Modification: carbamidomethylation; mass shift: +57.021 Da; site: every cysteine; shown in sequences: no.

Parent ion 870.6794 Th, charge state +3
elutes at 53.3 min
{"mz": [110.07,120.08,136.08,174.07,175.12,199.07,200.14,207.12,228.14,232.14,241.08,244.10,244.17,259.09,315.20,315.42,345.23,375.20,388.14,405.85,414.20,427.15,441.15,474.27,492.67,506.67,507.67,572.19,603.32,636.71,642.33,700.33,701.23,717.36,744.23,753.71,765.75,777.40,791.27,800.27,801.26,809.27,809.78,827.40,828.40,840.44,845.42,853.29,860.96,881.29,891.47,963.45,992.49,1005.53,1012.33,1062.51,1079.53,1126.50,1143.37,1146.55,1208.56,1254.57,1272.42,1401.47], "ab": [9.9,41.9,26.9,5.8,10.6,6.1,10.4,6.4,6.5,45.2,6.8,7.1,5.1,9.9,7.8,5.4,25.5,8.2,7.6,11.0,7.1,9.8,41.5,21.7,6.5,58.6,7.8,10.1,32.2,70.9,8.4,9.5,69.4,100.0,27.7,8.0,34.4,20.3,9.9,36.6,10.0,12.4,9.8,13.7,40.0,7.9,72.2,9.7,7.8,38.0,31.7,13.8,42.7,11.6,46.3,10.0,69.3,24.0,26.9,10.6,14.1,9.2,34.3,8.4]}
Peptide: TCHWCHMMEEESFQNEEIGR [0.90]
PTMs: only the fixed ones; Monoisotopic mass: 2609.0192 Da; Mass error: -1.1 ppm; Backbone bonds with an ion: 10 of 19; Source protein: Spermatogenesis-associated protein 20 (SPATA20, Q8TB22); Protein's organism: Homo sapiens; Order taken from the database: T1-E10
What each peak is: [(175.12, "y1+"), (232.14, "y2+"), (345.23, "y3+"), (474.27, "y4+"), (603.32, "y5+"), (717.36, "y6+"), (845.42, "y7+"), (992.49, "y8+"), (1079.53, "y9+"), (1208.56, "y10+"), (809.78, "b12++"), (700.33, "y6-NH3+"), (827.40, "y7-H2O+"), (414.20, "y7-H2O++"), (388.14, "int. EEE"), (110.07, "imm(H)"), (120.08, "imm(F)")]

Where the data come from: Species sampled: Homo sapiens. Spectra were acquired by HCD fragmentation.